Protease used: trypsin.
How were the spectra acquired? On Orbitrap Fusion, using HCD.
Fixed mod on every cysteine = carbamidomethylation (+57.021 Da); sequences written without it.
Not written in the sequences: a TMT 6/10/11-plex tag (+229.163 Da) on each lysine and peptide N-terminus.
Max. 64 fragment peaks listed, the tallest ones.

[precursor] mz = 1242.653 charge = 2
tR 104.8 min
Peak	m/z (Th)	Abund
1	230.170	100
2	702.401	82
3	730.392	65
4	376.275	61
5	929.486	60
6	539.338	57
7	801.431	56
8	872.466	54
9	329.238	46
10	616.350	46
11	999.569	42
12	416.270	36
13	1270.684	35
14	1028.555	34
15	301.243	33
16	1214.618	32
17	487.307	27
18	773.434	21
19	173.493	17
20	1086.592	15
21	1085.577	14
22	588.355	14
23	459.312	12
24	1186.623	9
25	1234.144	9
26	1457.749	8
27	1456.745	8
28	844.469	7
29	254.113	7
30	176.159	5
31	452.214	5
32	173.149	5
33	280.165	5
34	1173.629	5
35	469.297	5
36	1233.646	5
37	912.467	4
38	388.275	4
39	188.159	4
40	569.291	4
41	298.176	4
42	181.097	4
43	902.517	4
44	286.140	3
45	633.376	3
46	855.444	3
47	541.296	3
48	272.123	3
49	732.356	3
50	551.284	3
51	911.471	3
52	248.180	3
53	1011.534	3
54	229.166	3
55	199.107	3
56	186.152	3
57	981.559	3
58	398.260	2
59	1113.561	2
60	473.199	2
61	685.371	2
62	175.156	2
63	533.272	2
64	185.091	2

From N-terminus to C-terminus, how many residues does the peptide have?
20 residues in total.

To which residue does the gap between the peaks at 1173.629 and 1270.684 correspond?
Measured gap 97.055 versus residue mass 97.053: a match to proline (P).

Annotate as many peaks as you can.
376.275 (y1), 539.338 (y2), 702.401 (y3), 902.517 (y5), 999.569 (y6), 1086.592 (y7), 1173.629 (y8), 1270.684 (y9), 1456.745 (y11), 329.238 (b1), 416.270 (b2), 487.307 (b3), 616.350 (b4), 730.392 (b5), 801.431 (b6), 872.466 (b7), 929.486 (b8), 1028.555 (b9), 1085.577 (b10), 1214.618 (b11), 685.371 (y3-17), 981.559 (y6-18), 398.260 (b2-18), 469.297 (b3-18), 855.444 (b7-17), 911.471 (b8-18), 912.467 (b8-17), 1011.534 (b9-17), 301.243 (a1), 388.275 (a2), 459.312 (a3), 588.355 (a4), 773.434 (a6), 844.469 (a7), 1186.623 (a11), 1233.646 (parent-18^2), 1234.144 (parent-17^2), 181.097 (PT-18 internal), 185.091 (PS internal), 199.107 (PT internal), 254.113 (PSS-18 internal), 272.123 (PSS internal), 280.165 (PTV-18 internal), 286.140 (VGE internal), 298.176 (PTV internal), 569.291 (PSSPTV internal), 230.170 (cleaved tag), 1457.749 (y11 isotope)

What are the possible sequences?
VSAENAAGVGEPSSPTVYYK (99%)

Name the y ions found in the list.
y1, y2, y3, y5, y6, y7, y8, y9 and y11.